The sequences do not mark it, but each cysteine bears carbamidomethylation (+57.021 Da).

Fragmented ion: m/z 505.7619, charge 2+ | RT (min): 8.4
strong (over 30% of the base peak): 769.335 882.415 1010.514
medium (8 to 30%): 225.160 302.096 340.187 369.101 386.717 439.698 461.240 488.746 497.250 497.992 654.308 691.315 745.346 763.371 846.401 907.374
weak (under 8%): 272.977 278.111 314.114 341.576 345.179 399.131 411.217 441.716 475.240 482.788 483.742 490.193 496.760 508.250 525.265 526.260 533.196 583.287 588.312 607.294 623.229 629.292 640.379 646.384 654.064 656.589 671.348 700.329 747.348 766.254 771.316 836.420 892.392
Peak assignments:
| m/z | ion |
|---|---|
| 411.217 | y_3 |
| 525.265 | y_5 |
| 654.308 | y_6 |
| 769.335 | y_7 |
| 882.415 | y_8 |
| 441.716 | y_8++ |
| 763.371 | b_7 |
| 508.250 | y_5-NH3 |
| 225.160 | b_2-NH3 |
| 340.187 | b_3-NH3 |
| 526.260 | b_5-NH3 |
| 745.346 | b_7-H2O |
| 846.401 | b_8-H2O |
| 496.760 | precursor-H2O++ |
| 497.250 | precursor-NH3++ |
| 1010.514 | precursor |
| 278.111 | GGY internal |
| 302.096 | DEG internal |
Best hit: KIDEGGYTK [0.99]
Mass error: +1.2 ppm; Measured neutral mass: 1009.509 Da; Residues the ladder does not order: T8-K9

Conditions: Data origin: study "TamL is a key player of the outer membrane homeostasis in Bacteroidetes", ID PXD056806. The specimen is from Flavobacterium johnsoniae. Experimental condition: medium: CYE medium. Protease: trypsin. Spectra were acquired on timsTOF Pro.